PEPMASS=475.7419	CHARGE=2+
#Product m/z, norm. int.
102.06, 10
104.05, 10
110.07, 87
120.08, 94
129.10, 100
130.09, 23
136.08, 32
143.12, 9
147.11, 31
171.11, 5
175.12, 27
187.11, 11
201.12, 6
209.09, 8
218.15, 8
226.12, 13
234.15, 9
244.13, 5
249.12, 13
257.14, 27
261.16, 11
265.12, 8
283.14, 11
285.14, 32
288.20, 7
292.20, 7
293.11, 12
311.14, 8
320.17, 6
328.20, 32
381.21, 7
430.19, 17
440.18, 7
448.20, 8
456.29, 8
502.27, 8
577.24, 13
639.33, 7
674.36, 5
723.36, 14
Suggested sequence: HFYELNK
Confidence in the match: 99%
Formula: C45H63N11O12
Precursor error: +3.7 ppm
Explained intensity: 71%
Backbone bonds with an ion: 5 of 6
Organism: Neurospora crassa
Neutral mass: 949.469 Da
Residues the ladder does not order: H1-F2
Fragment matches:
102.06 Imm-E
110.07 Imm-H
120.08 Imm-F
129.10 y(1)-H2O
130.09 y(1)-NH3
136.08 Imm-Y
147.11 y(1)
244.13 y(2)-NH3
257.14 a(2)
261.16 y(2)
265.12 int(YE-CO)
283.14 int(FY-CO)
285.14 b(2)
293.11 int(YE)
311.14 int(FY)
430.19 b(3)-H2O
440.18 int(FYE)
448.20 b(3)
577.24 b(4)

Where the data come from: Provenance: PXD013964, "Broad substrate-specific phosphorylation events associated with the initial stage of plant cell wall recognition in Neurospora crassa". The biological source of the sample is Neurospora crassa. Conditions of this sample: strain: FGSC 2489; genotype: wild type; medium: Vogel's salts, pre-grown on 2% sucrose; treatment: D-xylose; dose: 2 mM; time: 2 minute. The sample was digested using trypsin. Note that the instrument was Q Exactive.